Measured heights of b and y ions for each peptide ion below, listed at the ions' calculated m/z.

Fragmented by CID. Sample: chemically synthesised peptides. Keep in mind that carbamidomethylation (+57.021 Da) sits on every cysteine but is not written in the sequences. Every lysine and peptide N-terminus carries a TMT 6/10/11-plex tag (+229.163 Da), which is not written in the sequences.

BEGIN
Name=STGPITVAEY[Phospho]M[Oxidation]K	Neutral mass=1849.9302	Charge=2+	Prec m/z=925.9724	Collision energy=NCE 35
# m/z, norm. int., assignment
317.20, 4, b1
376.28, 5, y1
418.25, 6, b2
475.27, 6, b3
523.31, 1, y2
685.41, 13, b5
766.34, 6, y3
767.87, 4, y11^2
786.46, 9, b6
885.52, 75, b7
895.38, 100, y4
956.56, 7, b8
966.42, 17, y5
1065.49, 5, y6
1085.60, 9, b9
1166.54, 9, y7
1328.63, 2, b10
1376.67, 4, y9
1433.69, 4, y10
1475.67, 1, b11
1534.74, 3, y11
END

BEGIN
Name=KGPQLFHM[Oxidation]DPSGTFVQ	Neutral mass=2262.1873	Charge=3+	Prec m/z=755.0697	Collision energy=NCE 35
# m/z, norm. int., assignment
246.14, 7, y2
491.83, 3, b5^2
565.36, 7, b6^2
633.89, 17, b7^2
697.82, 62, y12^2
735.37, 21, y7
764.92, 100, b9^2
856.96, 10, b11^2
885.47, 10, b12^2
936.00, 17, b13^2
1009.53, 69, b14^2
1059.07, 100, b15^2
END

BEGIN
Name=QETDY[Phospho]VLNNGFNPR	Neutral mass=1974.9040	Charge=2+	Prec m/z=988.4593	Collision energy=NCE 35
# m/z, norm. int., assignment
358.23, 17, b1
386.21, 7, y3
487.27, 24, b2
515.78, 15, y9^2
533.28, 4, y4
588.32, 14, b3
590.30, 20, y5
637.29, 2, y10^2
694.80, 3, y11^2
703.35, 75, b4
704.35, 40, y6
745.33, 6, y12^2
818.39, 21, y7
931.47, 100, y8
946.38, 34, b5
1030.54, 11, y9
1045.44, 18, b6
1158.53, 16, b7
1272.57, 14, b8
1273.57, 58, y10
1386.61, 17, b9
1388.60, 9, y11
1443.64, 6, b10
1489.65, 15, y12
1590.70, 3, b11
1618.69, 4, y13
1704.75, 18, b12
1801.80, 7, b13
END

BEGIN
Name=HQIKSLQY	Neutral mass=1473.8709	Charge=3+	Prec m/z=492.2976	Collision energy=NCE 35
# m/z, norm. int., assignment
182.08, 6, y1
248.15, 9, b2^2
304.69, 6, b3^2
310.14, 12, y2
367.23, 12, b1
423.22, 26, y3
526.83, 26, b5^2
554.83, 3, y7^2
583.38, 100, b6^2
647.41, 68, b7^2
867.51, 3, y5
END

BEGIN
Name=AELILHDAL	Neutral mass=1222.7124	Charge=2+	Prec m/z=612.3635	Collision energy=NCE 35
# m/z, norm. int., assignment
301.21, 1, b1
430.25, 2, b2
453.78, 37, b6^2
455.22, 18, y4
462.26, 1, y8^2
511.30, 93, b7^2
543.33, 5, b3
546.82, 100, b8^2
568.31, 8, y5
656.42, 25, b4
681.39, 1, y6
769.50, 50, b5
906.56, 3, b6
END